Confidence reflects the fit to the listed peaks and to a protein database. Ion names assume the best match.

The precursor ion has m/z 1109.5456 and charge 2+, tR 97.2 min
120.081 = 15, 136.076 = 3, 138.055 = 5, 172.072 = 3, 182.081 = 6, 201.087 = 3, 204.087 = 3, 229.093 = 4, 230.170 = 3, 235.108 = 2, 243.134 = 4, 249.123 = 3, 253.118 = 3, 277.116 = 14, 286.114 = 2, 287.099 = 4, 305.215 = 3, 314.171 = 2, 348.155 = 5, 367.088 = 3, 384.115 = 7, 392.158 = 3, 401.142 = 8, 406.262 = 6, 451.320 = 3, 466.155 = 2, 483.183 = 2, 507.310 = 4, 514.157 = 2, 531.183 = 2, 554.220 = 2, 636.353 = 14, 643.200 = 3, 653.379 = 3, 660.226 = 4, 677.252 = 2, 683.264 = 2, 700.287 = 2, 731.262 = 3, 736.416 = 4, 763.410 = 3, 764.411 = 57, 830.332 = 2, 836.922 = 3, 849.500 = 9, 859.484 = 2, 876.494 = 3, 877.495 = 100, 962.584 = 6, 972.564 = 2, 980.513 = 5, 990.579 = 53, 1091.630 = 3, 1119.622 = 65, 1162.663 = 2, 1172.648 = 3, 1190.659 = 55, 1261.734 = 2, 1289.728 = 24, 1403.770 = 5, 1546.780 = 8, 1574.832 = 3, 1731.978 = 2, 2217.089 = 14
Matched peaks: 182.081 -> y1, 253.118 -> y2, 406.262 -> b1, 507.310 -> b2, 636.353 -> b3, 764.411 -> b4, 877.495 -> b5, 990.579 -> b6, 1119.622 -> b7, 1190.659 -> b8, 1289.728 -> b9, 1403.770 -> b10, 1574.832 -> b12, 235.108 -> y2-18, 683.264 -> y6-18, 859.484 -> b5-18, 972.564 -> b6-18, 1172.648 -> b8-18, 736.416 -> a4, 849.500 -> a5, 962.584 -> a6, 1091.630 -> a7, 1162.663 -> a8, 1261.734 -> a9, 172.072 -> internal NG, 201.087 -> internal EA, 229.093 -> internal NN, 243.134 -> internal IE, 249.123 -> internal FE-28, 277.116 -> internal FE, 286.114 -> internal NNG, 287.099 -> internal NGD, 314.171 -> internal IEA, 348.155 -> internal FEA, 401.142 -> internal NNGD, 120.081 -> F immonium, 136.076 -> Y immonium, 305.215 -> whole tag
Candidate: (tmtpro)-TTEQLIEAVNNGDFEAY (very high, 99%)
PTMs: a TMTpro tag on the N-terminus; Mass error: +0.2 ppm; Matched intensity: 84%; Bonds covered: 13 of 16; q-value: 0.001; Species: Rattus norvegicus; Neutral mass: 2217.077 Da; Order not shown by the fragments: N11-G12, D13-E15

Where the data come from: Source organism: Rattus norvegicus. The sample: material: hippocampus; time: young adult (8 weeks old at start); tmt mix: ethanol gavage and water gavage rats; fraction: 14. Digestion enzyme: trypsin. Analysis was carried out on Q Exactive HF.